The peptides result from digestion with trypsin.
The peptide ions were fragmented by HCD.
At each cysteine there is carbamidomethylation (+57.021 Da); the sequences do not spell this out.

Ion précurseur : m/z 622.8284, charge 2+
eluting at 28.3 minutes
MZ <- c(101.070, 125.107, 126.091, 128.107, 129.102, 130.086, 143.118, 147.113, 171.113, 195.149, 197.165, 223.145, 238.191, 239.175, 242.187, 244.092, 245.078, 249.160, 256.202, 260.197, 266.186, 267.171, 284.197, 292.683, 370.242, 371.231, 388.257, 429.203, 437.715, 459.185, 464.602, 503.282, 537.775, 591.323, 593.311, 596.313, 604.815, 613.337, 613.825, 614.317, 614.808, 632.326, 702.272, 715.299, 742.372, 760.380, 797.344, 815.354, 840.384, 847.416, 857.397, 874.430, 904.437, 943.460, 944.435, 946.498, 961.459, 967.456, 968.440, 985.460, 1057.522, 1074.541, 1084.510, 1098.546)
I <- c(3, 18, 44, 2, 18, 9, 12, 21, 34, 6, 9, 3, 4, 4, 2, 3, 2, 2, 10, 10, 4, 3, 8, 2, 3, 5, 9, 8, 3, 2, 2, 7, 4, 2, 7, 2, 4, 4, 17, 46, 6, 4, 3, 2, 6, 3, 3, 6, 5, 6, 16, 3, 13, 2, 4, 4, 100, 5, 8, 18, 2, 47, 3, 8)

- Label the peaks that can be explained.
  imm. Q (101.07); y1-H2O (129.10); y1-NH3 (130.09); a1 (143.12); y1 (147.11); b1 (171.11); y2-H2O (242.19); internal DQ (244.09); internal ED (245.08); a2 (256.20); y2 (260.20); b2-H2O (266.19); b2-NH3 (267.17); b2 (284.20); y3-H2O (370.24); y3-NH3 (371.23); y3 (388.26); b8++ (429.20); y4 (503.28); y10++ (537.78); prec-H2O++ (613.83); prec-NH3++ (614.32); y5 (632.33); b7 (742.37); y6 (760.38); y7 (847.42); b8 (857.40); y8 (904.44); y9-NH3 (944.44); y9 (961.46); b9-H2O (967.46); b9-NH3 (968.44); b9 (985.46); y10-NH3 (1057.52); y10 (1074.54); b10 (1098.55)

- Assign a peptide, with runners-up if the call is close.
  {"[Acetyl]-KLGGSQEDQIK": 0.99}

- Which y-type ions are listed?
  y1, y2, y3, y4, y5, y6, y7, y8, y9 and y10.

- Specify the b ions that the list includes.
  b1, b2, b7, b8, b9 and b10.

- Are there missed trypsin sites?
  n = 1; after K1.